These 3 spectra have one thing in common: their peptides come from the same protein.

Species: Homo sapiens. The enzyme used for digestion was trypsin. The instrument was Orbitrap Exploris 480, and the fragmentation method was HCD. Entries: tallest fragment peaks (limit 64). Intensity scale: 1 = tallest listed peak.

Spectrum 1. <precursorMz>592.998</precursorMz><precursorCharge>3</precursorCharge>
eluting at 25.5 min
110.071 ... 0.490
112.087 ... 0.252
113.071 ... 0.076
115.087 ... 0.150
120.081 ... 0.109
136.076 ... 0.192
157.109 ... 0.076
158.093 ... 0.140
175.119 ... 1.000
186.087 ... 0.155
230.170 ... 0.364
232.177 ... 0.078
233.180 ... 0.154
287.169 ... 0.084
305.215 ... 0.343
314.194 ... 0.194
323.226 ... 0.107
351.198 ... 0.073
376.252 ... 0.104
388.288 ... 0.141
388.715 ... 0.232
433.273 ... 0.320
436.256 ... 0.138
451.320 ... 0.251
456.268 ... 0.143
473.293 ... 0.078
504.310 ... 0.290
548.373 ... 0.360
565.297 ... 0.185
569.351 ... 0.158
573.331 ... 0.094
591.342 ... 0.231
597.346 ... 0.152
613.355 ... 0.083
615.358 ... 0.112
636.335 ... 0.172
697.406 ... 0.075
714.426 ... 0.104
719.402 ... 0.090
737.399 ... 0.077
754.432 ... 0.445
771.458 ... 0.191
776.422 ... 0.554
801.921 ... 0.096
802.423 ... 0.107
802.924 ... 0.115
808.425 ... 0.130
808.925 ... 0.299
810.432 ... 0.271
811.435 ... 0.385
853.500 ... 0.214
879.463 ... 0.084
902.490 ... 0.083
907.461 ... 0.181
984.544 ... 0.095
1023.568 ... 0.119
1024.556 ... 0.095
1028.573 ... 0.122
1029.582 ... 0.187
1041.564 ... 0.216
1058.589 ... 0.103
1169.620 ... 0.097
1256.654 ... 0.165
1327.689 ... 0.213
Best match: (tmtpro)-QASQGMVGQLAARR (0.99)
Matched peaks: {"112.087": "immonium R-NH3", "157.109": "y1-H2O", "158.093": "y1-NH3", "175.119": "y1", "186.087": "int. QG", "305.215": "tag ion", "314.194": "y2-NH3", "433.273": "b1", "456.268": "y4-NH3", "473.293": "y4", "504.310": "b2", "569.351": "y5-NH3", "573.331": "b3-H2O", "591.342": "b3", "697.406": "y6-NH3", "719.402": "b4", "754.432": "y7-NH3", "771.458": "y7", "776.422": "b5", "853.500": "y8-NH3", "879.463": "a6", "907.461": "b6", "984.544": "y9-NH3", "1041.564": "y10-NH3", "1058.589": "y10", "1169.620": "y11-NH3", "1256.654": "y12-NH3", "1327.689": "y13-NH3"}

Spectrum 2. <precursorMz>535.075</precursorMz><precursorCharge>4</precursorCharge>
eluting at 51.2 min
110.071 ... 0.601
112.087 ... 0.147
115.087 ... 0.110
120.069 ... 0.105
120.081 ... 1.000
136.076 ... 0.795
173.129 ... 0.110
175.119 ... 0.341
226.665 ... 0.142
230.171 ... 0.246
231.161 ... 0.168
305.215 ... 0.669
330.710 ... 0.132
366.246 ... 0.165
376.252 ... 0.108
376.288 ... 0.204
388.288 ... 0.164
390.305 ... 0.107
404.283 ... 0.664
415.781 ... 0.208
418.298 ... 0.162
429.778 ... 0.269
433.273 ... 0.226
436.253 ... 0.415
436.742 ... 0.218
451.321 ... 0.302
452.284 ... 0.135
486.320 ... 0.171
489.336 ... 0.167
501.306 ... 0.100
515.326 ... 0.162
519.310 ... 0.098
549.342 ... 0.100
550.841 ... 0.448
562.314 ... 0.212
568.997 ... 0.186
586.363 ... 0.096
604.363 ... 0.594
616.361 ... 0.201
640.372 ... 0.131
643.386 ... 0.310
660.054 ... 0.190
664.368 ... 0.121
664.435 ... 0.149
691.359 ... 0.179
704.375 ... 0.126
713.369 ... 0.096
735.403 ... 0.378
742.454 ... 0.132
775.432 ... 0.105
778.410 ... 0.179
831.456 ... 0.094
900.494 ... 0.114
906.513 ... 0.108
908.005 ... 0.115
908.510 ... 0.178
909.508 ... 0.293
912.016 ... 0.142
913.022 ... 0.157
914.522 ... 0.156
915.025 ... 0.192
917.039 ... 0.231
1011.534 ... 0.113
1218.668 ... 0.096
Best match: (tmtpro)-RAAGVVLEMIREGK(tmtpro) (0.99)
Matched peaks: {"112.087": "immonium R-NH3", "231.161": "b1^2", "305.215": "tag ion", "330.710": "b4^2", "429.778": "b6^2", "451.321": "y1", "486.320": "b7^2", "515.326": "b2-NH3", "519.310": "y6^2", "550.841": "b8^2", "586.363": "b3-NH3", "616.361": "b9^2", "640.372": "y8^2", "643.386": "b4-NH3", "742.454": "b5-NH3"}

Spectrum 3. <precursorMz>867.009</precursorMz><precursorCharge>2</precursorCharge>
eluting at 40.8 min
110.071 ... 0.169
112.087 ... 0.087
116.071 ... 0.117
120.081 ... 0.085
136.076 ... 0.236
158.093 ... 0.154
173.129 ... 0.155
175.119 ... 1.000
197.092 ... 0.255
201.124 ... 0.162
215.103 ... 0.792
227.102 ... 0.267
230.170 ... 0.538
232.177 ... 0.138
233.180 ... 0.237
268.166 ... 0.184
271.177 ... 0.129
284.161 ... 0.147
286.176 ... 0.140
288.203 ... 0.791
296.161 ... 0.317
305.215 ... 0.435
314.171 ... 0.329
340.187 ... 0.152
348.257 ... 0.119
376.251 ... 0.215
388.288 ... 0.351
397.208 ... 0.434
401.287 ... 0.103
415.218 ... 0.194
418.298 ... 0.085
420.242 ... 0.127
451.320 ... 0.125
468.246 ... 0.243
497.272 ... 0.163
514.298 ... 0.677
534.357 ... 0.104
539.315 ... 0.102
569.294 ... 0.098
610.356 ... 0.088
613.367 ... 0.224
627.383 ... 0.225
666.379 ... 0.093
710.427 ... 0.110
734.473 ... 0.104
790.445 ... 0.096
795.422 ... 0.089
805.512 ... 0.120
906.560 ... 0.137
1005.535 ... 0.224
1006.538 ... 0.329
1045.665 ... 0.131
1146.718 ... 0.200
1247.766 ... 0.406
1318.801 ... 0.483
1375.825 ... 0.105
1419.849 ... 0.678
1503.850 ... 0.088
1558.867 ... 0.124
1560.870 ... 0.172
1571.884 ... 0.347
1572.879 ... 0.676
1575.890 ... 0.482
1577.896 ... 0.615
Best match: (ac)-ATVTATTK(tmtpro)VPEIR (0.99)
Matched peaks: {"112.087": "immonium R-NH3", "158.093": "y1-NH3", "173.129": "int. TV-CO", "175.119": "y1", "197.092": "b2-H2O", "201.124": "int. TV", "215.103": "b2", "227.102": "int. PE", "271.177": "y2-NH3", "286.176": "a3", "288.203": "y2", "296.161": "b3-H2O", "305.215": "tag ion", "314.171": "b3", "340.187": "int. PEI", "397.208": "b4-H2O", "415.218": "b4", "468.246": "b5-H2O", "497.272": "y4-NH3", "514.298": "y4", "534.357": "int. TK(tmtpro)", "569.294": "b6-H2O", "613.367": "y5", "710.427": "y10^2", "734.473": "int. TTK(tmtpro)V", "1045.665": "y6", "1146.718": "y7", "1247.766": "y8", "1318.801": "y9", "1419.849": "y10"}

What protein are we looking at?
RuvB-like 2 (RUVBL2, Q9Y230).

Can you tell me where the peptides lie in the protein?
ATVTATTKVPEIR (2-14), QASQGMVGQLAARR (41-54), RAAGVVLEMIREGK (54-67).

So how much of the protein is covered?
That is 40 of 463 residues, so 9%.